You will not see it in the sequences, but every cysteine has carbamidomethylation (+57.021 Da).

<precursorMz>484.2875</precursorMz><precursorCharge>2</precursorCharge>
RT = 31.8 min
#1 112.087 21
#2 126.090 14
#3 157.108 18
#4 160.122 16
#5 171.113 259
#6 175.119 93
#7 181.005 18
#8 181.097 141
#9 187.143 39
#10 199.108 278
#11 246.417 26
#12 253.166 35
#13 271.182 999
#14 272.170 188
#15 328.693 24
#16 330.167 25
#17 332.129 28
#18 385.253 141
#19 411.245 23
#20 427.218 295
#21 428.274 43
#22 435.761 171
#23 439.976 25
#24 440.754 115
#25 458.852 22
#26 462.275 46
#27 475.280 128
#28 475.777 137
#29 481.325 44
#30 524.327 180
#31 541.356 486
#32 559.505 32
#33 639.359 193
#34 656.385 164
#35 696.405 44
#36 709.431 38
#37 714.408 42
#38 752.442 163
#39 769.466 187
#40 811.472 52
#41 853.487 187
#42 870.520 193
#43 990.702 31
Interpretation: PTIDIRPR
Probability correct: 99%
Elemental formula: C42H74N14O12 | Calculated monoisotopic mass: 966.5611 Da | Explained intensity: 86% | Taxon: Homo sapiens
Interpreted peaks:
imm R-NH3 112.087
y1-H2O 157.108
a2 171.113
y1 175.119
b2-H2O 181.097
b2 199.108
y4++ 271.182
y2 272.170
y5++ 328.693
int(TID) 330.167
y3-NH3 411.245
b4 427.218
y3 428.274
y7++ 435.761
p-H2O++ 475.280
p-NH3++ 475.777
y4-NH3 524.327
y4 541.356
y5-NH3 639.359
y5 656.385
b6 696.405
y6-NH3 752.442
y6 769.466
y7-NH3 853.487
y7 870.520

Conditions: In terms of species, the sample is from Homo sapiens. Peptides were fragmented with HCD.